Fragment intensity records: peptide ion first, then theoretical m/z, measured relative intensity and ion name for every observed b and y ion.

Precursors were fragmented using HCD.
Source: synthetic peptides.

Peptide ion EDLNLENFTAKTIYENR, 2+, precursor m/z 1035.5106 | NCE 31
pk 175.119 21 y1
pk 245.077 40 b2
pk 289.162 62 y2
pk 358.161 27 b3
pk 418.204 27 y3
pk 472.204 56 b4
pk 581.268 83 y4
pk 585.288 27 b5
pk 678.849 17 y11^2
pk 694.352 44 y5
pk 714.330 17 b6
pk 743.370 31 y12^2
pk 795.400 94 y6
pk 799.912 23 y13^2
pk 856.934 25 y14^2
pk 913.476 35 y15^2
pk 923.495 62 y7
pk 970.989 6 y16^2
pk 975.442 4 b8
pk 994.532 71 y8
pk 1095.579 100 y9
pk 1242.648 44 y10
pk 1356.691 75 y11
pk 1485.733 46 y12
pk 1598.817 12 y13

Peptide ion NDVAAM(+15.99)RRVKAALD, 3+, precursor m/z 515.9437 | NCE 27
pk 134.045 50 y1
pk 230.077 50 b2
pk 247.129 25 y2
pk 329.146 12 b3
pk 609.343 38 y11^2
pk 650.351 100 b12^2
pk 658.877 50 y12^2
pk 706.893 62 b13^2
pk 716.390 38 y13^2

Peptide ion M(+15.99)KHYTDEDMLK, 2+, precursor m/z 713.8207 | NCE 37
pk 147.113 100 y1
pk 260.197 44 y2
pk 276.138 42 b2
pk 391.237 37 y3
pk 413.197 15 b3
pk 506.264 18 y4
pk 518.706 35 b8^2
pk 576.260 48 b4
pk 635.307 19 y5
pk 792.334 13 b6
pk 851.382 40 y7
pk 1014.445 50 y8
pk 1036.404 27 b8
pk 1151.504 24 y9
pk 1167.445 12 b9

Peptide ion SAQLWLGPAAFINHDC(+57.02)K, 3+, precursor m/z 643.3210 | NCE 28
pk 147.113 3 y1
pk 159.076 17 b2
pk 287.135 42 b3
pk 307.143 23 y2
pk 400.219 21 b4
pk 422.170 4 y3
pk 467.216 1 y7^2
pk 502.735 7 y8^2
pk 538.253 1 y9^2
pk 559.229 6 y4
pk 586.298 13 b5
pk 586.779 38 y10^2
pk 615.290 100 y11^2
pk 671.832 58 y12^2
pk 673.272 15 y5
pk 699.382 5 b6
pk 764.872 51 y13^2
pk 786.356 14 y6
pk 821.414 21 y14^2
pk 885.443 3 y15^2
pk 933.425 23 y7
pk 1004.462 14 y8
pk 1075.499 5 y9
pk 1172.552 10 y10
pk 1229.573 19 y11
pk 1342.657 5 y12